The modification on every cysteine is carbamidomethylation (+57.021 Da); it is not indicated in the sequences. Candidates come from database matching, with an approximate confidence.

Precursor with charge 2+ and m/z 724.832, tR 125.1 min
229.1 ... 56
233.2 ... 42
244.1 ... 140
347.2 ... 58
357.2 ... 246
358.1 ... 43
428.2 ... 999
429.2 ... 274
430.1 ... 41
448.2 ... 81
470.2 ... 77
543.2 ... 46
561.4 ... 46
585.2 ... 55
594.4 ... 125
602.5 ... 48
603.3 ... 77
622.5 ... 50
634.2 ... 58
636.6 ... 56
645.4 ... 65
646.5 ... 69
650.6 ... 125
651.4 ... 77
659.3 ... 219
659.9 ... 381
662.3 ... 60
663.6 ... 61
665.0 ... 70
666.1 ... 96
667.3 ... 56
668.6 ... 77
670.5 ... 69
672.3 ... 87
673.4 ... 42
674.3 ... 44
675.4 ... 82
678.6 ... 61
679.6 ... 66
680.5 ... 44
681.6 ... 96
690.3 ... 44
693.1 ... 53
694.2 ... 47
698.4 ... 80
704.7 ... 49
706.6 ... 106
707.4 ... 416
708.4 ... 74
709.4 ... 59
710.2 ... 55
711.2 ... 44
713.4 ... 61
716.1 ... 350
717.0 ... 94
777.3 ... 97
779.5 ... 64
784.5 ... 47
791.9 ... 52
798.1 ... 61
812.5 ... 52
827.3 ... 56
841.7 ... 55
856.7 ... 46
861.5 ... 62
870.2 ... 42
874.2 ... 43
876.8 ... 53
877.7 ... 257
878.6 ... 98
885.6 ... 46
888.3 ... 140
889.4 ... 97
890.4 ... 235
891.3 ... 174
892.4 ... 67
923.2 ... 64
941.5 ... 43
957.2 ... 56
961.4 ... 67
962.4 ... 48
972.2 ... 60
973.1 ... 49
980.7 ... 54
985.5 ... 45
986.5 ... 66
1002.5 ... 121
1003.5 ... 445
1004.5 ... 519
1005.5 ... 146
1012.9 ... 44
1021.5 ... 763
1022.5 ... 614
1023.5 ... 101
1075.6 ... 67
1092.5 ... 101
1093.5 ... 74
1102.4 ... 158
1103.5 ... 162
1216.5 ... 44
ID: (ac)-ADQAPFDTDVNTL
Match confidence: very strong, 99%
PTMs: acetylation on the N-terminus | Matched intensity: 47% | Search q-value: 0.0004 | From protein: Fructose-1,6-bisphosphatase 1 (FBP1, P09467) | Order taken from the database: A1-D2, P5-F6, T12-L13
Peaks accounted for: 233.2 is y2+; 347.2 is y3+; 561.4 is y5+; 662.3 is y6+; 777.3 is y7+; 1021.5 is y9+; 1092.5 is y10+; 229.1 is b2+; 357.2 is b3+; 428.2 is b4+; 672.3 is b6+; 888.3 is b8+; 1003.5 is b9+; 1102.4 is b10+; 1216.5 is b11+; 543.2 is y5-H2O+; 1004.5 is y9-NH3+; 1075.6 is y10-NH3+; 716.1 is p-H2O++; 358.1 is b3+ 13C; 429.2 is b4+ 13C; 673.4 is b6+ 13C; 889.4 is b8+ 13C; 1005.5 is y9-NH3+ 13C; 1022.5 is y9+ 13C; 1093.5 is y10+ 13C

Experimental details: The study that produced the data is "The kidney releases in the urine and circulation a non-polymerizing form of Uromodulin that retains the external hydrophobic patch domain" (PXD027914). The biological source of the sample is Homo sapiens. The sample: method: Orbitrap Fusion Lumos, chymotrypsin digest, CID. Enzyme: chymotrypsin. MS/MS fragmentation: CID. Fragments were measured at unit resolution, so match them within 0.5 m/z.